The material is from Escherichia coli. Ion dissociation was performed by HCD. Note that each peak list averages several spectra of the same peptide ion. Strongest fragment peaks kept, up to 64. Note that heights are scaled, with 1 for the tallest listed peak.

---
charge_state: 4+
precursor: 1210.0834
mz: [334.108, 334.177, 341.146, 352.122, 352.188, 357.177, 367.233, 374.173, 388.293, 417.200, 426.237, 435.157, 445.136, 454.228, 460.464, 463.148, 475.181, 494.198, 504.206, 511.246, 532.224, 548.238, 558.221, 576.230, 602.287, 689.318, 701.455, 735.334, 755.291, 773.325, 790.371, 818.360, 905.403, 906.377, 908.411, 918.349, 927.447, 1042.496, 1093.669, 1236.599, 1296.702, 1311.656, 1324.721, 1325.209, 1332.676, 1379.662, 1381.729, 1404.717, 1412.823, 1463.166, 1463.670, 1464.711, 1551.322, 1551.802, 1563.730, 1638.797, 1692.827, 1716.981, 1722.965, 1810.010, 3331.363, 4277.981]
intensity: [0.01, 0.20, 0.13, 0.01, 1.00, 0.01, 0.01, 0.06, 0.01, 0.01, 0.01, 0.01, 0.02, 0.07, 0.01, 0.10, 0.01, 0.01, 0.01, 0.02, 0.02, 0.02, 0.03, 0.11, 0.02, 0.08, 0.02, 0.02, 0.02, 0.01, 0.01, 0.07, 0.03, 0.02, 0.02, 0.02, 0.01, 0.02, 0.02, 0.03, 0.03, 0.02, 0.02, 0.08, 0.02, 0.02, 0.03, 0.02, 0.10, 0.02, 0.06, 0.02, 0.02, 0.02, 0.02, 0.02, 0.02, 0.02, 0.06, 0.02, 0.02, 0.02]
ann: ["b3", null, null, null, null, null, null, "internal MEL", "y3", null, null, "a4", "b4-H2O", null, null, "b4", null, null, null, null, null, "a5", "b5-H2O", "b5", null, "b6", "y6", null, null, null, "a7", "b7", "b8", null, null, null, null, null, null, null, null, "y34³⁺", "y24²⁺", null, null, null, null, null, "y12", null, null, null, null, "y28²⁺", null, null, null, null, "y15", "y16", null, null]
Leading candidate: SDMELLESFEEFDYPN(deam)EIGPGVYDIHSPNVPSVEWIEALLKK, probability 65%; or SDMELLESFEEFDYPNEIGPGVYDIHSPN(deam)VPSVEWIEALLKK, probability 25%
Protein match: 5-methyltetrahydropteroyltriglutamate--homocysteine methyltransferase (metE, P25665)
Residues: 669-710